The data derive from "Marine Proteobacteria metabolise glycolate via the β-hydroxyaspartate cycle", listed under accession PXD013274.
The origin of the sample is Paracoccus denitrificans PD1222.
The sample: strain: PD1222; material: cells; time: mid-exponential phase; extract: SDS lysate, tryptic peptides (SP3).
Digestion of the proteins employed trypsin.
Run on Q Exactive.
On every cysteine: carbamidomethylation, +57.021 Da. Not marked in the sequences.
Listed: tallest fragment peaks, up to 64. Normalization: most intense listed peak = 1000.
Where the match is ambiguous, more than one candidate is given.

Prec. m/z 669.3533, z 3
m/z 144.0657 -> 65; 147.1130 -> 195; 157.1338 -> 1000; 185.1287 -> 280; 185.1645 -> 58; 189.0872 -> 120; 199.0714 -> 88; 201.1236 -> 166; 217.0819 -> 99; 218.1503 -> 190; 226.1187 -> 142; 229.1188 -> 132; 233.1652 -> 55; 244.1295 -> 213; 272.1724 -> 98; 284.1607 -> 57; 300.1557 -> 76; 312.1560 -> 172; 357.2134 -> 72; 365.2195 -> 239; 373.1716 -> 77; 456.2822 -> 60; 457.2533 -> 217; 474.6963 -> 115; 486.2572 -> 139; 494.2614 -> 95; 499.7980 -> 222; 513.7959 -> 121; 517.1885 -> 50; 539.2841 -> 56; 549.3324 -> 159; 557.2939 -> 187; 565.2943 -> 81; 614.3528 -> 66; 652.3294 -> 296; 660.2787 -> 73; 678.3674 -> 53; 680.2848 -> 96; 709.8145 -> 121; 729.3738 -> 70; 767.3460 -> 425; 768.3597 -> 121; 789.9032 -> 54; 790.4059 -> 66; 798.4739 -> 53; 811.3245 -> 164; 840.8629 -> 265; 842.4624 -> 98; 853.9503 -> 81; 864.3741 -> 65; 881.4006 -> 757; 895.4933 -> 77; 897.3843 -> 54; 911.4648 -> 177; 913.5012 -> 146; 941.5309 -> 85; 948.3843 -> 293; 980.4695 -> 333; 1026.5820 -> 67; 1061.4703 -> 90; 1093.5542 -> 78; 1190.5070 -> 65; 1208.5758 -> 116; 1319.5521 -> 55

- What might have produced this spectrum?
  AIDKEIKDIVNDSAEFAK, secure, 99%

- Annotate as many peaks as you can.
  y1+ at 147.1130; y2+ at 218.1503; y3+ at 365.2195; y4+ at 494.2614; y5+ at 565.2943; y6+ at 652.3294; y8+ at 881.4006; y9+ at 980.4695; y10+ at 1093.5542; y11+ at 1208.5758; y14++ at 789.9032; y15++ at 853.9503; y16++ at 911.4648; b2+ at 185.1287; b3+ at 300.1557; b5+ at 557.2939; b7+ at 798.4739; b8+ at 913.5012; b8++ at 457.2533; b9+ at 1026.5820; b9++ at 513.7959; y2-NH3+ at 201.1236; y8-NH3+ at 864.3741; b5-H2O+ at 539.2841; b8-H2O+ at 895.4933; a2+ at 157.1338; ID internal at 229.1188; DK internal at 244.1295; IDK internal at 357.2134; DKE internal at 373.1716; KDIV internal at 456.2822; IDKE internal at 486.2572; y14++ iso1 at 790.4059

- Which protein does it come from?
  Pyruvate dehydrogenase E1 component subunit alpha (pdhA, A1B8W4), residues 298 to 315.

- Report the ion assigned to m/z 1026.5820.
  mz=1026.5820; ion=b9+; description=the first 9 residues (AIDKEIKDI), charge 1+

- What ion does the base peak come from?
  The ion observed at m/z 157.1338 is a2+. It represents the first 2 residues (AI), charge 1+, minus CO.

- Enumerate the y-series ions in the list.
  y1, y2, y3, y4, y5, y6, y8, y9, y10, y11, y14, y15 and y16.